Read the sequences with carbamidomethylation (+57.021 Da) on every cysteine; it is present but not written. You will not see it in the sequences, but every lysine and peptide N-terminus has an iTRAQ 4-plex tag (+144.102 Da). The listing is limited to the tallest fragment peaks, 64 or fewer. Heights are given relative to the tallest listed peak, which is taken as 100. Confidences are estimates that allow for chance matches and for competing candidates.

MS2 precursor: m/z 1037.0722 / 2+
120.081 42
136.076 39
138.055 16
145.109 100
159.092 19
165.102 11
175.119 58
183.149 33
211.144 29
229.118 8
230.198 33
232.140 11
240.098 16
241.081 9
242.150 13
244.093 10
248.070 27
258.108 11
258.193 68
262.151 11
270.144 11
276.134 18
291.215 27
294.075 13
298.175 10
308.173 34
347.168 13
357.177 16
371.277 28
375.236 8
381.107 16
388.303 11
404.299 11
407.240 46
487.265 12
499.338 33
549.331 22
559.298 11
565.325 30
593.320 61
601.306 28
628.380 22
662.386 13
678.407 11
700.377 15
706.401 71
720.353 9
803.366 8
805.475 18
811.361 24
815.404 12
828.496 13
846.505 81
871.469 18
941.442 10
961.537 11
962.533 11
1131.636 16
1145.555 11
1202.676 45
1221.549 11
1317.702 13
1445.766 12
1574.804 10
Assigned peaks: 175.119 -> y1+ | 262.151 -> y2+ | 375.236 -> y3+ | 662.386 -> y6+ | 846.505 -> y8+ | 961.537 -> y9+ | 1131.636 -> y11+ | 1202.676 -> y12+ | 1317.702 -> y13+ | 1445.766 -> y14+ | 1574.804 -> y15+ | 258.193 -> b1+ | 371.277 -> b2+ | 499.338 -> b3+ | 628.380 -> b4+ | 871.469 -> b6+ | 828.496 -> y8-H2O+ | 230.198 -> a1+ | 242.150 -> int. AGL | 244.093 -> int. DAG | 357.177 -> int. DAGL | 145.109 -> cleaved tag | 962.533 -> y9+ 13C
What it could be:
  IIQEQDAGLDALSSIISR (prob. 99%)
Mods: only the fixed ones; Calculated mass: 2072.1235 Da; Error: +3.0 ppm; Matched intensity: 43%; Bond coverage: 13 of 17; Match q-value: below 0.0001; Protein: Syntaxin-8 (Stx8, O88983); Residues: 147-164; Observed mass: 2072.130 Da; Order taken from the database: G8-L9, A11-L12, S13-I15

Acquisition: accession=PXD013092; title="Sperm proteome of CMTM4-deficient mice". Organism(s): Mus musculus. Sample conditions: material: sperm; itraq mix: Cmtm4 knockout and wild type. Enzyme used for proteolysis: trypsin. Mass spectrometer used: Q Exactive.